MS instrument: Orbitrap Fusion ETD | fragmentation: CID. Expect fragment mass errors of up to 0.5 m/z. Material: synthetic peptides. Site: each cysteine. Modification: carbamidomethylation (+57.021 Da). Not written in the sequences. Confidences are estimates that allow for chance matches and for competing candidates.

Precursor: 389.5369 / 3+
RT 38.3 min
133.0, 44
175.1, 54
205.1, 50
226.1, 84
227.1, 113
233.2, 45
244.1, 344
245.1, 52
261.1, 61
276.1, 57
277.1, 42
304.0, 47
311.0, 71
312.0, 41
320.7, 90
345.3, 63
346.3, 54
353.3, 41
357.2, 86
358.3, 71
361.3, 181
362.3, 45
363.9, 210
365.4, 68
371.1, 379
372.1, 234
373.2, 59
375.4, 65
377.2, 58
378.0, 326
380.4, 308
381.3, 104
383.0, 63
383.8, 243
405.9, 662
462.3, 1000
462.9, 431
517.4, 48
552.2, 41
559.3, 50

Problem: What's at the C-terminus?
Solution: H = histidine.

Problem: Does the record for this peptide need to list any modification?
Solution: No, none to report.

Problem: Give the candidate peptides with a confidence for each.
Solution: DQLGLSFHLH (0.99)

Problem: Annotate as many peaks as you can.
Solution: 320.7 -> y5++, 377.2 -> y6++ +L, 405.9 -> y7++ +G, 462.3 -> y8++ +L, 244.1 -> b2 +DQ, 357.2 -> b3 +L, 226.1 -> b2-H2O, 227.1 -> b2-NH3, 383.8 -> precursor-H2O+++

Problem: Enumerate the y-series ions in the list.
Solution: y5, y6, y7 and y8.

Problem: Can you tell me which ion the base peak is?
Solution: The annotation at m/z 462.3 is y8++, which stands for the last 8 residues (LGLSFHLH), charge 2+.

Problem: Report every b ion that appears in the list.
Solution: b2 and b3.